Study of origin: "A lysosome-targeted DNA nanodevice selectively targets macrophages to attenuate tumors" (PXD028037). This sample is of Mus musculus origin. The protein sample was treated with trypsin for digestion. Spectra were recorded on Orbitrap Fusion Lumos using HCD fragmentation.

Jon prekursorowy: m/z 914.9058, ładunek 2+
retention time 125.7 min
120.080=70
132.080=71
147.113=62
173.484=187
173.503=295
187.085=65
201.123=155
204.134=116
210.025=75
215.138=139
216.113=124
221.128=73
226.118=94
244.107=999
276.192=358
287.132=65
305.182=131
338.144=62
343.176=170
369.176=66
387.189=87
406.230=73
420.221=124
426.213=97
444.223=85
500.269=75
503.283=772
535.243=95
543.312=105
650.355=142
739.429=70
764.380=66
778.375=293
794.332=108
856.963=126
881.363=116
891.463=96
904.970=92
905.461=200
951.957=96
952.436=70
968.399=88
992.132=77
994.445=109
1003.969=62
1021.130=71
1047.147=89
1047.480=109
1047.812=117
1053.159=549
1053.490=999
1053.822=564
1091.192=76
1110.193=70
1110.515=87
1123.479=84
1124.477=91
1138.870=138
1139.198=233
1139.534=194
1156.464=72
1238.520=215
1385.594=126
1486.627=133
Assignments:
- 147.113: y(1)
- 204.134: y(2)
- 305.182: y(3)
- 406.230: y(4)
- 503.283: y(5)
- 650.355: y(6)
- 994.445: y(9)
- 1123.479: y(10)
- 1238.520: y(11)
- 1385.594: y(12)
- 1486.627: y(13)
- 244.107: b(2)
- 343.176: b(3)
- 444.223: b(4)
- 426.213: b(4)-H2O
- 216.113: a(2)
- 120.080: imm F
- 1124.477: y(10) 13C
Match: GWVTFDEDDNFPTTGK
Certainty: 0.99
Modified residues: none
Molecular formula: C82H113N19O29
Theoretical neutral mass: 1827.7952 Da
Intensity explained: 34%
Bond coverage: 12 of 15
Observed mass: 1827.797 Da